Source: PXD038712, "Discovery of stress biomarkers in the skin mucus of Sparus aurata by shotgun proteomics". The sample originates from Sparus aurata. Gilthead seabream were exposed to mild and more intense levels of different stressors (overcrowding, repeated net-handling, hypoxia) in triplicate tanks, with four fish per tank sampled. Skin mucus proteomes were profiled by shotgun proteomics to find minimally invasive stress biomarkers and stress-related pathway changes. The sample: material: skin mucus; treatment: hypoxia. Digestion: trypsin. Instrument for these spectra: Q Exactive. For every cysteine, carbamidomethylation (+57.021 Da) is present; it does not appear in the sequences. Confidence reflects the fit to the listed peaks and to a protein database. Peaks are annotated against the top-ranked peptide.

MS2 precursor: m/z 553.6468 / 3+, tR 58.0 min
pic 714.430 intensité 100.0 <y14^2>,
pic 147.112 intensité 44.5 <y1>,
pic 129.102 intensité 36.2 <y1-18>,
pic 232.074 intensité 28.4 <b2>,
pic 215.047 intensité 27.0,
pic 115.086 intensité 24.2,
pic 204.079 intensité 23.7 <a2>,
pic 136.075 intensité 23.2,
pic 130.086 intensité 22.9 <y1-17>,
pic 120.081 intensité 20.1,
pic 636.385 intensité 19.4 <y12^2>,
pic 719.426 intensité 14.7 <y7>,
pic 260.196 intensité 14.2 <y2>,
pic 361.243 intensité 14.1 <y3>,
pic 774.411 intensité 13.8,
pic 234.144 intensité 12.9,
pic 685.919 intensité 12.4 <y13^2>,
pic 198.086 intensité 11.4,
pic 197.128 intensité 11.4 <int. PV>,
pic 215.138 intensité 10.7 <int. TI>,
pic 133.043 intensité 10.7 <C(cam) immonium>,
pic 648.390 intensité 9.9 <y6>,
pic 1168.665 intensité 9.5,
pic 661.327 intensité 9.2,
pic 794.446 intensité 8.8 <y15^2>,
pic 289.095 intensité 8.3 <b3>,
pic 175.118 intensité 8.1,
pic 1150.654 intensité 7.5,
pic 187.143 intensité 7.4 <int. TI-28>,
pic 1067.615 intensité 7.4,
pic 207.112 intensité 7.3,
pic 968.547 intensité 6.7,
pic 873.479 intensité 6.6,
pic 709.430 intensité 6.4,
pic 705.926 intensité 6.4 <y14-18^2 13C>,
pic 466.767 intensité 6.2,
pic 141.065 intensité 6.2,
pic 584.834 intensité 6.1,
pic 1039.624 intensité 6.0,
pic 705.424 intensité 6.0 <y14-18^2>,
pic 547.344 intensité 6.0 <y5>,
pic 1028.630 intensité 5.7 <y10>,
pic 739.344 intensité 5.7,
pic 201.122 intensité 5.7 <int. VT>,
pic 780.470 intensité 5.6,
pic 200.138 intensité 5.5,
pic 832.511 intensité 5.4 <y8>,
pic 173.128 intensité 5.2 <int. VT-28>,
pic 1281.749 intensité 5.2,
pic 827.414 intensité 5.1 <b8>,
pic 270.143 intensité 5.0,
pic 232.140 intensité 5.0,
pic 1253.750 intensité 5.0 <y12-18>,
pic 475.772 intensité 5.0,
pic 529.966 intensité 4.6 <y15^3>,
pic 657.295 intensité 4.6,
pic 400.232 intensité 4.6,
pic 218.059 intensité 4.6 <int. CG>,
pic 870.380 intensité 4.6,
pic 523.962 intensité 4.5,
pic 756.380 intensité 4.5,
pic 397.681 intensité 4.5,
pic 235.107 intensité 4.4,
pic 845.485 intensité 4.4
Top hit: ACGVSRPVIATSVTIK (confident)
Chemical formula: C71H127N21O22S
Precursor mass error: +0.0 ppm
Matched intensity: 60%
Bond coverage: 12 of 15
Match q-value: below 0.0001
From protein: NHP2-like protein 1 (SNU13, A0A671TVU0)
Position in protein: 92-107
Precursor neutral mass: 1657.919 Da